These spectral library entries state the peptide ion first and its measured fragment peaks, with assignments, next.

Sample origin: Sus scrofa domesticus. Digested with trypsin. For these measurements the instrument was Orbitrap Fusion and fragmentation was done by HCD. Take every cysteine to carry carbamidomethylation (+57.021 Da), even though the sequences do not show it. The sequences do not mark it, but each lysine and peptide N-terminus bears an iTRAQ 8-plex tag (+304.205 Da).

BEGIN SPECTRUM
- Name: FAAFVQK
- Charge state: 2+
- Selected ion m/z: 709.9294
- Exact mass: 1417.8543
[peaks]
[110.072, 89]
[129.102, 51]
[136.076, 83]
[139.087, 269]
[141.094, 375]
[143.102, 369]
[145.100, 157]
[145.110, 181]
[147.110, 385]
[149.117, 155]
[149.839, 35]
[157.097, 123]
[158.081, 101]
[159.091, 51]
[159.104, 169]
[161.111, 124]
[163.111, 102]
[170.100, 36]
[173.461, 36]
[188.111, 55]
[190.152, 43]
[195.080, 36]
[201.181, 709]
[203.184, 810]
[205.190, 299]
[219.113, 64]
[219.149, 36]
[219.191, 407]
[221.194, 415]
[223.201, 154]
[228.134, 49]
[258.144, 36]
[285.156, 512]
[290.151, 138] = internal-AAF
[303.126, 36]
[304.226, 97]
[305.207, 369]
[308.148, 92]
[323.216, 65]
[342.158, 70]
[344.163, 85]
[348.175, 36]
[374.164, 55]
[376.168, 71]
[377.151, 33]
[388.282, 46]
[389.217, 44] = internal-AAFV
[390.153, 199]
[404.277, 66]
[409.222, 34]
[415.202, 34]
[420.236, 33]
[424.281, 343] = a1
[437.219, 34]
[450.316, 51]
[451.316, 672] = y1
[452.274, 999] = b1
[489.225, 39]
[495.319, 128] = a2
[522.319, 49]
[523.239, 36]
[523.314, 645] = b2
[549.278, 60]
[561.359, 91] = y2-H2O
[562.349, 209] = y2-NH3
[565.294, 36]
[566.357, 117] = a3
[579.374, 231] = y2
[592.343, 33]
[593.352, 61]
[594.352, 761] = b3
[609.292, 48]
[663.383, 45]
[678.449, 214] = y3
[713.423, 215] = a4
[740.419, 48]
[741.420, 713] = b4
[752.448, 35]
[810.447, 35]
[812.493, 61] = a5
[825.513, 171] = y4
[840.489, 333] = b5
[857.509, 33]
[896.554, 164] = y5
[935.477, 33]
[967.585, 206] = y6
[968.559, 223] = b6
[969.548, 115]
[970.533, 39]
[977.559, 38]
[985.564, 42]
[986.558, 60]
[1097.628, 45]
[1114.653, 467]
[1198.661, 49]
[1200.670, 62]
[1254.724, 55]
[1272.740, 57]
[1274.746, 48]
[1276.743, 38]
END SPECTRUM
Estimated probability: 99%

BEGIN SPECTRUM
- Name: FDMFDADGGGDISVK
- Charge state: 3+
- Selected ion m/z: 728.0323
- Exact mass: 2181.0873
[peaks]
[110.072, 68]
[129.102, 49]
[136.076, 337]
[139.087, 63]
[141.093, 183]
[143.101, 200]
[145.098, 98]
[145.110, 77]
[147.110, 241]
[149.117, 60]
[157.097, 46]
[158.081, 51]
[159.091, 51]
[159.102, 73]
[161.111, 58]
[163.111, 196]
[170.101, 43]
[172.072, 41] = internal-GGG
[173.056, 43]
[173.462, 79]
[175.119, 64]
[183.113, 39]
[187.072, 60]
[188.111, 95]
[189.090, 414]
[201.124, 139]
[201.181, 317]
[203.184, 426]
[205.190, 122]
[207.113, 56]
[213.115, 41]
[219.192, 288]
[221.194, 388]
[223.201, 108]
[229.118, 115]
[230.078, 61]
[231.125, 49]
[233.131, 76]
[234.132, 122]
[235.107, 75]
[253.080, 41]
[263.102, 86]
[265.175, 59]
[270.109, 213]
[273.136, 307]
[275.142, 336]
[287.099, 112] = internal-DGGG
[305.207, 224]
[344.164, 42]
[351.194, 197]
[355.199, 65]
[383.195, 74]
[388.283, 42]
[402.125, 39]
[418.293, 56]
[419.239, 44]
[420.237, 210]
[424.280, 52] = a1
[436.196, 143]
[438.206, 189]
[451.314, 999] = y1
[452.273, 140] = b1
[507.233, 51]
[507.788, 47]
[509.243, 45]
[533.320, 186]
[550.382, 228] = y2
[557.826, 44]
[562.344, 47]
[566.332, 48]
[567.302, 492] = b2
[580.358, 102]
[583.300, 59]
[598.377, 46]
[611.301, 48]
[623.362, 246]
[625.362, 41]
[632.388, 551]
[637.414, 461] = y3
[670.341, 40] = a3
[698.344, 358] = b3
[722.431, 109]
[750.504, 53] = y4
[784.447, 204]
[793.478, 59]
[794.486, 61]
[817.410, 65]
[845.413, 138] = b4
[901.491, 284]
[902.493, 289]
[947.514, 125]
[960.440, 295] = b5
[990.499, 54]
[1014.574, 179]
[1015.576, 193]
[1018.549, 46]
[1031.466, 63] = b6
[1146.504, 111] = b7
[1243.668, 49]
[1432.596, 91] = b11
END SPECTRUM
Estimated probability: 99%